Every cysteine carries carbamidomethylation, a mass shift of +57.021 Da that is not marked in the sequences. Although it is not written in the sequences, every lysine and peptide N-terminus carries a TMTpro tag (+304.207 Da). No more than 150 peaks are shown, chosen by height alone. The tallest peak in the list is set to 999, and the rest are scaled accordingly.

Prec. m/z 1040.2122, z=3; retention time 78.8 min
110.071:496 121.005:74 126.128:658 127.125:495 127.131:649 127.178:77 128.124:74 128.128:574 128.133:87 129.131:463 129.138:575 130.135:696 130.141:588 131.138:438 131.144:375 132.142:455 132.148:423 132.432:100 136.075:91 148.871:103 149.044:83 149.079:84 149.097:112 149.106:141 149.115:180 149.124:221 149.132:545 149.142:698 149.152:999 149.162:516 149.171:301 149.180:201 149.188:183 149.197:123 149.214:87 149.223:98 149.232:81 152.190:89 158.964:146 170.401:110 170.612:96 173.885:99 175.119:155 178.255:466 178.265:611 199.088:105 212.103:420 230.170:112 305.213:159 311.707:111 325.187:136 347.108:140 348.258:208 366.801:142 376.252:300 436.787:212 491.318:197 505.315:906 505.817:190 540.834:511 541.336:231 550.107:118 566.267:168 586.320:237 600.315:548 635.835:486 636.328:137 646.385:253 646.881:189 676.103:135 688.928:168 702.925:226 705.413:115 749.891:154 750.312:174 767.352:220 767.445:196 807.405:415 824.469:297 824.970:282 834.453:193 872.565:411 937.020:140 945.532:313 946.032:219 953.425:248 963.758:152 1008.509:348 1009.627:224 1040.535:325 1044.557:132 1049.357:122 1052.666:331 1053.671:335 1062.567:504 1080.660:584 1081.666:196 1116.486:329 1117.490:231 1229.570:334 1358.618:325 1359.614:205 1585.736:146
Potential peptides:
  RGIIQHAPNLENIELYWNSYNNR (firm)
Mods: only the fixed ones; Theoretical neutral mass: 3117.6069 Da; Mass error: +2.5 ppm; Intensity explained: 56%; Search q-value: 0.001; Protein: Protein NDRG2 (Ndrg2, Q9QYG0); Position in protein: 218-240; Measured neutral mass: 3117.615 Da; Termini: one end was not made by the enzyme; Order not fixed by the main ion series: R1-Q5, P8-N9, N18-S19, Y20-N22
Annotated peaks: 175.119 y1 | 566.267 y4 | 767.352 y6 | 953.425 y7 | 1116.486 y8 | 1229.570 y9 | 1358.618 y10 | 1585.736 y12 | 872.565 b5 | 436.787 b5++ | 1009.627 b6 | 505.315 b6++ | 1080.660 b7 | 540.834 b7++ | 646.385 b9++ | 702.925 b10++ | 767.445 b11++ | 824.469 b12++ | 945.532 b14++ | 750.312 y6-NH3 | 937.020 b14-NH3++ | 1052.666 a7 | 325.187 internal PNL | 110.071 immonium H | 136.075 immonium Y | 305.213 whole tag | 126.128 reporter ion | 127.125 reporter ion | 127.131 reporter ion | 128.124 reporter ion | 128.128 reporter ion | 128.133 reporter ion | 129.131 reporter ion | 129.138 reporter ion | 130.135 reporter ion | 130.141 reporter ion | 131.138 reporter ion | 131.144 reporter ion | 132.142 reporter ion | 132.148 reporter ion | 505.817 b6++ iso1 | 541.336 b7++ iso1 | 646.881 b9++ iso1 | 824.970 b12++ iso1 | 946.032 b14++ iso1 | 1053.671 a7 iso1 | 1081.666 b7 iso1 | 1117.490 y8 iso1 | 1359.614 y10 iso1

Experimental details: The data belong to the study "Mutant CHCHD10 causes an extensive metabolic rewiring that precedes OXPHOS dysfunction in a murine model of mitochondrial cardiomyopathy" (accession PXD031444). The origin of the sample is Mus musculus. The sample: material: heart. Enzyme used for proteolysis: trypsin. Fragment spectra were generated by HCD and measured on Orbitrap Fusion Lumos.